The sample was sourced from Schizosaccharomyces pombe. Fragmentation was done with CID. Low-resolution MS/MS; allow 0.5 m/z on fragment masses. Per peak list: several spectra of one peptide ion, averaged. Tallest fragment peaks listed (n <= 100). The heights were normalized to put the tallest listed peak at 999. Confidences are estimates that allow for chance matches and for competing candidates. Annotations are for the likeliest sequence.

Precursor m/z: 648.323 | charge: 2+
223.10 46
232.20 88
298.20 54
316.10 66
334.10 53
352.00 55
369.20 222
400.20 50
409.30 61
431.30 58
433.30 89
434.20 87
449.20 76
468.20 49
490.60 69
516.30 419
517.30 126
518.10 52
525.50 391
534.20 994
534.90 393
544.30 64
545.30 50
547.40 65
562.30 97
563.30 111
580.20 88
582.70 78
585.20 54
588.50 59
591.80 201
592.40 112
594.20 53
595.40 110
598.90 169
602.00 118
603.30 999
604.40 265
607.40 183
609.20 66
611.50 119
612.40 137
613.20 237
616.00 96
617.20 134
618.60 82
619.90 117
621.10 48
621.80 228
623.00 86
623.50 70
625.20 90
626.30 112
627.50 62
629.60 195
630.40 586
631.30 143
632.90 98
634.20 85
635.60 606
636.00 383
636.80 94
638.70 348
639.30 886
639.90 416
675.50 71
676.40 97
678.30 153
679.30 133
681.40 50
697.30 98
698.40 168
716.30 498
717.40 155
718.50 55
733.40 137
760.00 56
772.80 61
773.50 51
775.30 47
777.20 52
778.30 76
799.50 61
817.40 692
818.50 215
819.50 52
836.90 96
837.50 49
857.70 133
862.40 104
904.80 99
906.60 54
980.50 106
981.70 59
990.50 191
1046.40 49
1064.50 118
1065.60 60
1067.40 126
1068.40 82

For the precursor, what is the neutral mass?
Using (m/z − 1.00728) × 2, the mass is 1294.631 Da.

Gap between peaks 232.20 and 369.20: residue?
That is a gap of 137.00, so it matches histidine (H) (residue mass 137.06).

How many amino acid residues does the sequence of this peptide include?
Length: 11 residues.

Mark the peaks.
603.30 (y5), 534.20 (y9++), 639.30 (p-H2O++), 817.40 (y7), 716.30 (y6), 516.30 (y4), 604.40 (y5 M+1), 369.20 (y3), 818.50 (y7 M+1), 591.80 (y10++), 698.40 (y6-H2O), 717.40 (y6 M+1), 517.30 (y4 M+1), 1067.40 (y9), 1064.50 (b9), 980.50 (y8), 562.30 (b5-H2O), 580.20 (b5), 232.20 (y2), 1068.40 (y9 M+1), 316.10 (b3), 799.50 (y7-H2O), 409.30 (y7++), 1065.60 (b9 M+1), 298.20 (b3-H2O), 585.20 (y5-H2O), 1046.40 (b9-H2O)

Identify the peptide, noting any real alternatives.
IDSYTLSFHGR
How sure: 99%
Alternatives: none found

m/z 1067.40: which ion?
That's y9 at m/z 1067.40, in other words the last 9 residues (SYTLSFHGR), charge 1+.

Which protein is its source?
Uncharacterized ABC transporter ATP-binding protein C16H5.08c (SPBC16H5.08c, O42943), residues 78 to 88.

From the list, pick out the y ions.
y2, y3, y4, y5, y6, y7, y8, y9 and y10.